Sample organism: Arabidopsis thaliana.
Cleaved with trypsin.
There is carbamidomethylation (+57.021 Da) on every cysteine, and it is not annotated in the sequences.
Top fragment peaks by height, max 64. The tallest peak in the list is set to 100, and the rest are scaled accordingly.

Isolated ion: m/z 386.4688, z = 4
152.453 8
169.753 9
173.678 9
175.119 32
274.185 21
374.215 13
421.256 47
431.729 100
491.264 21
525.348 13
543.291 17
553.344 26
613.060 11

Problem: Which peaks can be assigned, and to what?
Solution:
175.119,y1 +R
274.185,y2 +V
421.256,y3 +F
553.344,b5
374.215,b7^2 +HG
431.729,b8^2 +D
525.348,a5

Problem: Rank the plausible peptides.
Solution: RPSLVHGDFIFVR
Confidence: almost certain, 99%
Could also be: none

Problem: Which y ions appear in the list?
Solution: y1, y2 and y3.

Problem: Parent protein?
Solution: Probable RNA helicase SDE3 (SDE3, Q8GYD9), residues 292 to 304; the same sequence is also encoded elsewhere (other genes: 2).

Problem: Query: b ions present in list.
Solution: b5, b7 and b8.

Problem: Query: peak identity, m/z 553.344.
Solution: It is b5 at m/z 553.344: the first 5 residues (RPSLV), charge 1+.